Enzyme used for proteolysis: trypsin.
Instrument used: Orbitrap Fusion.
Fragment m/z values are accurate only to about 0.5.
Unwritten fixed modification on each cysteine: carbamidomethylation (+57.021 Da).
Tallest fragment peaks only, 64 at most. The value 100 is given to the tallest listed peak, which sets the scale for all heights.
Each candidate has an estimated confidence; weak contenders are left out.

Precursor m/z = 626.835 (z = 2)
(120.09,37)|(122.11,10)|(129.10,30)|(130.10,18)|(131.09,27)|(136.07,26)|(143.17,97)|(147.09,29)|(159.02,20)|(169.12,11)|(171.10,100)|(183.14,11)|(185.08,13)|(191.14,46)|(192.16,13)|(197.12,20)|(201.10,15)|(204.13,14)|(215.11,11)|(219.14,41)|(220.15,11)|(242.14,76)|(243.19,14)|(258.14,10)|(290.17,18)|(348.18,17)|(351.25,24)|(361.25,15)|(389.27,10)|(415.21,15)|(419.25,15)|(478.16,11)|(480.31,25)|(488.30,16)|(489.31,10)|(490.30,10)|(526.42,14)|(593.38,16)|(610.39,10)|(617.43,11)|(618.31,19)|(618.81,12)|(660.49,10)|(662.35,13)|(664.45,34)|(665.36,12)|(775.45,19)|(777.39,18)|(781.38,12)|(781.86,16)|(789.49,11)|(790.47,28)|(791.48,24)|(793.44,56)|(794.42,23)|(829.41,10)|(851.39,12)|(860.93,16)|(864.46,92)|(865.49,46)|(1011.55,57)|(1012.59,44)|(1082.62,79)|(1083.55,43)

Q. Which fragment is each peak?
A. 147.09 y1 +K; 204.13 y2 +G; 351.25 y3 +F; 480.31 y4 +E; 593.38 y5 +L; 664.45 y6 +A; 793.44 y7 +E; 864.46 y8 +A; 1011.55 y9 +F; 1082.62 y10 +A; 171.10 b2 +AV; 242.14 b3 +A; 389.27 b4 +F; 660.49 b7 +AEA; 129.10 y1-H2O; 775.45 y7-H2O; 143.17 a2; 361.25 a4; 120.09 F immonium; 665.36 y6 13C; 794.42 y7 13C; 865.49 y8 13C; 1012.59 y9 13C; 1083.55 y10 13C

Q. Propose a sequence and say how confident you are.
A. AVAFAEALEFGK (prob. 99%)